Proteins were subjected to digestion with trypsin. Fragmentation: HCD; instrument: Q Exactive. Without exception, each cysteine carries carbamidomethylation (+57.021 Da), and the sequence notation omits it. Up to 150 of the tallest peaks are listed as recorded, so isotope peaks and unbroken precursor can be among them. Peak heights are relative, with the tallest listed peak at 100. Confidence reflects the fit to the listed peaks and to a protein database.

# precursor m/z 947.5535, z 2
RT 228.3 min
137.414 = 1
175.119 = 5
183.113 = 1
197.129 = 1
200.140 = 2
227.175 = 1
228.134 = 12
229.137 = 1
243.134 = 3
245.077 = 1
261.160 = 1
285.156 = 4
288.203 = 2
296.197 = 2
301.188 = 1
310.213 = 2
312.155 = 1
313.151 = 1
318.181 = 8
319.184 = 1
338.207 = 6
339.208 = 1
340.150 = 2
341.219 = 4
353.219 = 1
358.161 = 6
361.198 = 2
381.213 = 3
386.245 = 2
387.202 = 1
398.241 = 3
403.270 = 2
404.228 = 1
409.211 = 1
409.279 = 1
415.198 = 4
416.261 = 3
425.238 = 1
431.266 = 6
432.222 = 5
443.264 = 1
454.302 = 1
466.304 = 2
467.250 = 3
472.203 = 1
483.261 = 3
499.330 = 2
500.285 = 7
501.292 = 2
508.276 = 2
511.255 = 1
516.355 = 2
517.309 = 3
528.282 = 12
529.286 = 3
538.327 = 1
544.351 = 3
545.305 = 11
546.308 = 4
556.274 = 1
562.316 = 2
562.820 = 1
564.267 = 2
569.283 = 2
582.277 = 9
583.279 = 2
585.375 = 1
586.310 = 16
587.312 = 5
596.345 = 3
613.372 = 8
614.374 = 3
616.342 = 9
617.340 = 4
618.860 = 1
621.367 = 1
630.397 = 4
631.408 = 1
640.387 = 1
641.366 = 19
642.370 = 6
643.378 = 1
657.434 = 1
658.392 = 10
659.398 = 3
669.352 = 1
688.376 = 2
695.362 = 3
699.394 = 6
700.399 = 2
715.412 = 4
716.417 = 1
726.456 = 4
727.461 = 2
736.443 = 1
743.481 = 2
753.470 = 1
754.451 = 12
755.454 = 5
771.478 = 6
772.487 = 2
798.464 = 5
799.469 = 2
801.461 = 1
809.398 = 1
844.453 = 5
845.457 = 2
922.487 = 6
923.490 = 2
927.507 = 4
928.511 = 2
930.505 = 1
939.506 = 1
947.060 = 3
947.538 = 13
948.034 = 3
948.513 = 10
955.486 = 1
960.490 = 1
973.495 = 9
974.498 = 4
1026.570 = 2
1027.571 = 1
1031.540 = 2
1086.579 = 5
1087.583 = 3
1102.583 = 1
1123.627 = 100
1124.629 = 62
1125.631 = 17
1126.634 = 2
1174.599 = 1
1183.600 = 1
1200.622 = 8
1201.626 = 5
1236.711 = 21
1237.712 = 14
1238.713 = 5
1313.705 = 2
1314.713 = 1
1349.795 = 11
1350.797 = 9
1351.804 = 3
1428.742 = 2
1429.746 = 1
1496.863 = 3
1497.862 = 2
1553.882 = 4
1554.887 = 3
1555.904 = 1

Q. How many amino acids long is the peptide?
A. The peptide has 17 residues.

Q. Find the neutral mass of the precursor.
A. 1893.092 Da, which is the difference m/z − 1.00728 multiplied by 2.

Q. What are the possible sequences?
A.
- LNLGFLLPVEVLPGAWR, confident, 98%

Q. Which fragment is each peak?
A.
1123.627 → y10+
1124.629 → y10+ 13C
1236.711 → y11+
641.366 → b6-NH3+
1125.631 → y10+ 13C2
586.310 → y5+
1237.712 → y11+ 13C
528.282 → b5-NH3+
754.451 → b7-NH3+
228.134 → b2+
545.305 → b5+
1349.795 → y12+
658.392 → b6+
1350.797 → y12+ 13C
318.181 → internal LGF
642.370 → b6-NH3+ 13C
431.266 → internal LGFL
771.478 → b7+
699.394 → y6+
175.119 → y1+
432.222 → internal NLGF
755.454 → b7-NH3+ 13C
798.464 → y7+
587.312 → y5+ 13C
1238.713 → y11+ 13C2
927.507 → y8+
630.397 → a6+
1553.882 → y14+
546.308 → b5+ 13C
285.156 → internal NLG
341.219 → b3+
659.398 → b6+ 13C
1554.887 → y14+ 13C
529.286 → b5-NH3+ 13C
1351.804 → y12+ 13C2
1496.863 → y13+
398.241 → b4+
381.213 → b4-NH3+
743.481 → a7+
772.487 → b7+ 13C
1026.570 → y9+
1497.862 → y13+ 13C
928.511 → y8+ 13C
799.469 → y7+ 13C
562.316 → y10++
569.283 → y5-NH3+
310.213 → internal LPV
1126.634 → y10+ 13C3
361.198 → y2+
700.399 → y6+ 13C
200.140 → a2+
425.238 → internal PVEV
753.470 → b7-H2O+
227.175 → internal LL
319.184 → internal LGF 13C
538.327 → internal PVEVL
562.820 → y10++ 13C
640.387 → b6-H2O+
643.378 → b6-NH3+ 13C2
261.160 → internal FL
1027.571 → y9+ 13C
197.129 → internal PV
229.137 → b2+ 13C
618.860 → y11++

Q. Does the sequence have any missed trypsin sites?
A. It has none.

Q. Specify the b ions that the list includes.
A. b2, b3, b4, b5, b6 and b7.

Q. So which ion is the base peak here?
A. That peak, m/z 1123.627, is y10+: the last 10 residues (PVEVLPGAWR), charge 1+.